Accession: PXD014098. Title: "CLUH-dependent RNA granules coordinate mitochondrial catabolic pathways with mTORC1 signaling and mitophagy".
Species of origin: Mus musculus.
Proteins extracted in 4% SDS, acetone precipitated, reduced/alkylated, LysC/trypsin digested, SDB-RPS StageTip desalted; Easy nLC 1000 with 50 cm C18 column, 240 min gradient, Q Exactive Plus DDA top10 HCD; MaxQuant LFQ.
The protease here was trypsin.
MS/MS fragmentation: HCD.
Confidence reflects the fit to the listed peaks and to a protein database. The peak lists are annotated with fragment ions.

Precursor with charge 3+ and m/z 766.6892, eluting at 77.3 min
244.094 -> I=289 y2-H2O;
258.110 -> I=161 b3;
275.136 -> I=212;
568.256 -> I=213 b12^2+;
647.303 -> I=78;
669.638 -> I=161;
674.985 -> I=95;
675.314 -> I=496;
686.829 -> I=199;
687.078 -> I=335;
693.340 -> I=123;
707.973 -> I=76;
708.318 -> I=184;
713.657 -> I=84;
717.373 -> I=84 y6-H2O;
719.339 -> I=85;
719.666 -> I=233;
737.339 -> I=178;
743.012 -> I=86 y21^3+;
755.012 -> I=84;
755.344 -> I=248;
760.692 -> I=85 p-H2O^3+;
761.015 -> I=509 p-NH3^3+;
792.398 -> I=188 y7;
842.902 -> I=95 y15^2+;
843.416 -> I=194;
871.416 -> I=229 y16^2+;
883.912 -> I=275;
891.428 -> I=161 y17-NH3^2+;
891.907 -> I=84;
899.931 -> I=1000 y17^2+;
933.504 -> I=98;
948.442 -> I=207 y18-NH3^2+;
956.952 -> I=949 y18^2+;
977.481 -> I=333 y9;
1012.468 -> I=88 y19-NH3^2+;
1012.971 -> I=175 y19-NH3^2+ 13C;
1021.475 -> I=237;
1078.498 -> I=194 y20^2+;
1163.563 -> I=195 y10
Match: AADQNGGGGRHNWGQGFRLGDQ
Assignment confidence: fairly high
Chemical formula: C95H140N36O32
Error: +1.0 ppm
Backbone bonds with an ion: 10 of 21
Source protein: Derlin-1 (Derl1, Q99J56)
Residues: 230-251
Taxon: Mus musculus
Measured neutral mass: 2297.046 Da